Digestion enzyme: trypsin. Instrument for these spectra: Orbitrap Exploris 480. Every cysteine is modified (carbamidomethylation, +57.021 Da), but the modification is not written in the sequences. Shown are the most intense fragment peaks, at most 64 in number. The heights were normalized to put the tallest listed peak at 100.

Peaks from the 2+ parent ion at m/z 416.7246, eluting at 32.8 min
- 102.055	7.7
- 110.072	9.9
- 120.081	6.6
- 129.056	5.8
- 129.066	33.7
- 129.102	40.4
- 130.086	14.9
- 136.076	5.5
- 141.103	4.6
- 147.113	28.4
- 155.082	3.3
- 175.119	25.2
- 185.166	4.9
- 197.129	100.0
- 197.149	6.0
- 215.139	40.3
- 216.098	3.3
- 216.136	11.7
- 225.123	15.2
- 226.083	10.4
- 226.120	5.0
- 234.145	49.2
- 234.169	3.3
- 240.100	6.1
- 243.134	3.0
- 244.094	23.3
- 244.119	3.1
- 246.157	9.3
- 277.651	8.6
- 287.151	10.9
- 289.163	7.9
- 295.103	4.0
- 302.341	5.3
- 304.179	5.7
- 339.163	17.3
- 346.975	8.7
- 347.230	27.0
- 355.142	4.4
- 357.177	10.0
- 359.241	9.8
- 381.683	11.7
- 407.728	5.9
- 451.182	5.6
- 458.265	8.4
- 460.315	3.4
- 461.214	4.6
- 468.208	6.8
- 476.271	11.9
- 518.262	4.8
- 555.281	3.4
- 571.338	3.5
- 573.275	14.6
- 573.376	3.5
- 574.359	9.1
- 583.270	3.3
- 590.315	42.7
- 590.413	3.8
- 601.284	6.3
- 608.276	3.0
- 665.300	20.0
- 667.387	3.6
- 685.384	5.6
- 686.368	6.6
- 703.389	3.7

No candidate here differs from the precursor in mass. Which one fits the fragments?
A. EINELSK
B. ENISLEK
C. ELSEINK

A, which is EINELSK. The counts of b and y ions that match are 7 for A, 5 for B and 4 for C.

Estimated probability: 0.99
Assignments:
y1 +K: 147.113
y2 +S: 234.145
y3 +L: 347.230
y4 +E: 476.271
y5 +N: 590.315
b2 +EI: 243.134
b3 +N: 357.177
y1-H2O: 129.102
y1-NH3: 130.086
y2-H2O: 216.136
y4-H2O: 458.265
y6-H2O: 685.384
y6-NH3: 686.368
b2-H2O: 225.123
b3-H2O: 339.163
b4-H2O: 468.208
a1: 102.055
a2: 215.139
internal NE-CO: 216.098
internal NE-H2O: 226.083
internal NE: 244.094